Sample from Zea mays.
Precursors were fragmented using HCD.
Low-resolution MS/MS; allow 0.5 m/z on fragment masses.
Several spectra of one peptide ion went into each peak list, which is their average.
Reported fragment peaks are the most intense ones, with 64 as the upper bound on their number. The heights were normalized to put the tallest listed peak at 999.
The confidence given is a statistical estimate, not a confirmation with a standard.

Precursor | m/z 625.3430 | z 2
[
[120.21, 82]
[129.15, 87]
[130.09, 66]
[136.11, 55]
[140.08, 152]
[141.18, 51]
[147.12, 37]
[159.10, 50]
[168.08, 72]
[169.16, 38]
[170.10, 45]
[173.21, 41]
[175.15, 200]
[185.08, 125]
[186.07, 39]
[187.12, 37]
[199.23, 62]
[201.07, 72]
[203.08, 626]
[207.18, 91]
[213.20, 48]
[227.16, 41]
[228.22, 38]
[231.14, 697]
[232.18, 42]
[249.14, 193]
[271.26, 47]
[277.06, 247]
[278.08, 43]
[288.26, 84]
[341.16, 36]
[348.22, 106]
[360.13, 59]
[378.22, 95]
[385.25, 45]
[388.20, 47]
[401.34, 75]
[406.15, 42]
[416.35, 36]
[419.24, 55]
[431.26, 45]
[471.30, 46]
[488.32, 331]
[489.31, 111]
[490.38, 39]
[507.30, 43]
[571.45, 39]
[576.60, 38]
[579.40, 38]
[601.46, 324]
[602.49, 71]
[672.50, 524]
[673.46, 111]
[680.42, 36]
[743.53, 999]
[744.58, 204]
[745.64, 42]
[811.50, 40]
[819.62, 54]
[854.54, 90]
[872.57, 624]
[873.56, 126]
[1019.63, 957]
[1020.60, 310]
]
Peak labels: 175.15 (y(1) +R); 288.26 (y(2) +L); 401.34 (y(3) +I); 488.32 (y(4) +S); 601.46 (y(5) +L); 672.50 (y(6) +A); 743.53 (y(7) +A); 872.57 (y(8) +E); 1019.63 (y(9) +F); 231.14 (b(2) +TE); 378.22 (b(3) +F); 507.30 (b(4) +E); 271.26 (y(2)-NH3); 471.30 (y(4)-NH3); 854.54 (y(8)-H2O); 213.20 (b(2)-H2O); 360.13 (b(3)-H2O); 203.08 (a(2)); 120.21 (Imm-F); 602.49 (y(5) M+1); 673.46 (y(6) M+1); 744.58 (y(7) M+1); 873.56 (y(8) M+1); 1020.60 (y(9) M+1)
Likeliest peptide: TEFEAALSILR, probability 99%
Modifications: none
Molecular formula: C56H92N14O18
Theoretical neutral mass: 1248.6714 Da
Intensity explained: 72%
Cleavages seen: 9 of 10